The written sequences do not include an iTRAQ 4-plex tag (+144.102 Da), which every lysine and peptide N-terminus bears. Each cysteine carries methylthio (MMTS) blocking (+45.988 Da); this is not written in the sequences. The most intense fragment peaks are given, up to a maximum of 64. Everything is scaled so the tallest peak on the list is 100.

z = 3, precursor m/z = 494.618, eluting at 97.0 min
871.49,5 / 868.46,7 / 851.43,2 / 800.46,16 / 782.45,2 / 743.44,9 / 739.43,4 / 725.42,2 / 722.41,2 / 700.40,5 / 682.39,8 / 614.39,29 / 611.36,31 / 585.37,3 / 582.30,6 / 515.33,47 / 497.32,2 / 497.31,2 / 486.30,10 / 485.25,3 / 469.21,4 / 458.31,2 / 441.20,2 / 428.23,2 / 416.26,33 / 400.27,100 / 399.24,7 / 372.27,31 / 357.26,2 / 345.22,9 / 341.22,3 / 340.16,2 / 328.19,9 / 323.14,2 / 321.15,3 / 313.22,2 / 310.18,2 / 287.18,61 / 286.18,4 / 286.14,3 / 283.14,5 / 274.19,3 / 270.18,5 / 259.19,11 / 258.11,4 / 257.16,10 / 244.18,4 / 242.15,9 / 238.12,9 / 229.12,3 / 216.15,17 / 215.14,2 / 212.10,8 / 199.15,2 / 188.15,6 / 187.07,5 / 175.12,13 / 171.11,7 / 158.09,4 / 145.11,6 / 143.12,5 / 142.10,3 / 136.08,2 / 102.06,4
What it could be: {"AAIPNAGEVVAAVR": "99%"}
Modified residues: only the fixed ones; Elemental formula: C62[13C]3H112N19[15N]O19; Theoretical neutral mass: 1480.8484 Da; Explained intensity: 88%; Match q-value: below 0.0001; Taxon: Acidithiobacillus ferrooxidans; Order taken from the database: none
Ions assigned:
102.06: immonium E
143.12: internal-VA-CO
145.11: cleaved tag
158.09: y1-NH3+
171.11: internal-VA
175.12: y1+
187.07: internal-GE
188.15: a1+
199.15: internal-VV
212.10: internal-PN
216.15: b1+
242.15: internal-VAA
257.16: y2-NH3+
258.11: internal-AGE
259.19: a2+
270.18: internal-VVA
274.19: y2+
283.14: internal-PNA
286.14: internal-GEV
287.18: b2+
328.19: y3-NH3+
340.16: internal-PNAG
341.22: internal-VVAA
345.22: y3+
372.27: a3+
399.24: y4-NH3+
400.27: b3+
416.26: y4+
469.21: internal-PNAGE
497.32: b4+
515.33: y5+
611.36: b5+
614.39: y6+
682.39: b6+
722.41: b7-NH3+
725.42: y7-H2O+
739.43: b7+
743.44: y7+
782.45: y8-H2O+
800.46: y8+
851.43: b8-NH3+
868.46: b8+
871.49: y9+

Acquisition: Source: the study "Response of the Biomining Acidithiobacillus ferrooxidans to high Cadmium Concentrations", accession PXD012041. Taxonomy: Acidithiobacillus ferrooxidans ATCC 53993. Sample details: strain: ATCC 53993; material: cells; itraq mix: control (114), adapted to 100 mM CdSO4 (115), 60 min shock in 75 mM CdSO4 (116). Protease: trypsin. For these measurements the instrument was TripleTOF 5600.